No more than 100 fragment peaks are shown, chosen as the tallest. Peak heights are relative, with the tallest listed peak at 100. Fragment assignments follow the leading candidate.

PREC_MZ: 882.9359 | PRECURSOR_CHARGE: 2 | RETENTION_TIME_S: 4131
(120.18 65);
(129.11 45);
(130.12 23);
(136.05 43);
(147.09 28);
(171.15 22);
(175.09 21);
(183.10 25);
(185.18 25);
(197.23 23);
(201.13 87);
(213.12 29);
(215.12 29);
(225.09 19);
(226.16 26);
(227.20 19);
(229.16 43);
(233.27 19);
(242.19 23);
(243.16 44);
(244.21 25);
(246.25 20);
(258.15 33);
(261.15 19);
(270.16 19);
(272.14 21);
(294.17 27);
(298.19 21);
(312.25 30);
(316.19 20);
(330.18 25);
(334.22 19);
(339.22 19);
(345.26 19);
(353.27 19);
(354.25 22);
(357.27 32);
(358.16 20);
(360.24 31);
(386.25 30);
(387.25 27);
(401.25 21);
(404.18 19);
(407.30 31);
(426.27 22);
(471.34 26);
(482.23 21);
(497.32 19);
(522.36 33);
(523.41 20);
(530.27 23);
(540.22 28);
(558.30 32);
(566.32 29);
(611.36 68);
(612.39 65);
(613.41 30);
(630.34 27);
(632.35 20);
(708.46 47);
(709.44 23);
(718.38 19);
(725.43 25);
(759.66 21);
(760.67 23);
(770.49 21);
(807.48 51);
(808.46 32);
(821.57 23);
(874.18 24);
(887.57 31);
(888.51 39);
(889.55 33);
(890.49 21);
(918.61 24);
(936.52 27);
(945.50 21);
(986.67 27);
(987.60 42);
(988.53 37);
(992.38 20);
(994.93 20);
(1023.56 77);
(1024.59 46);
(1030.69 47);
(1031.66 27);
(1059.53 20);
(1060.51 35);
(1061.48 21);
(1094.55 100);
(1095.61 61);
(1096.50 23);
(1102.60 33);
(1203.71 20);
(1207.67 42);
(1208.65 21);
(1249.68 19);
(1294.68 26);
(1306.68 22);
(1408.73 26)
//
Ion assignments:
  147.09 y1 +K
  294.17 y2 +F
  407.30 y3 +L
  522.36 y4 +D
  708.46 y6 +GE
  807.48 y7 +V
  936.52 y8 +E
  1023.56 y9 +S
  1094.55 y10 +A
  1207.67 y11 +L
  1294.68 y12 +S
  1408.73 y13 +N
  229.16 b2 +DI
  357.27 b3 +Q
  471.34 b4 +N
  558.30 b5 +S
  129.11 y1-H2O
  339.22 b3-H2O
  540.22 b5-H2O
  725.43 b7-NH3
  201.13 a2
  530.27 a5
  874.18 precursor-H2O++
  120.18 immonium F
  709.44 y6 iso1
  808.46 y7 iso1
  1024.59 y9 iso1
  1095.61 y10 iso1
  1208.65 y11 iso1
Top candidate: DIQNSLASEVGEDLFK 99%
Modifications: none
Elemental formula: C76H121N19O29
Calculated mass: 1763.8578 Da
Residues whose order the peaks leave open: D1-I2, G11-E12

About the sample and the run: Taxonomy: Exaiptasia diaphana. Proteins were cut into peptides with trypsin. Peptides were fragmented with HCD and the spectra were recorded on Orbitrap Fusion Lumos. Low-resolution MS/MS; allow 0.5 m/z on fragment masses.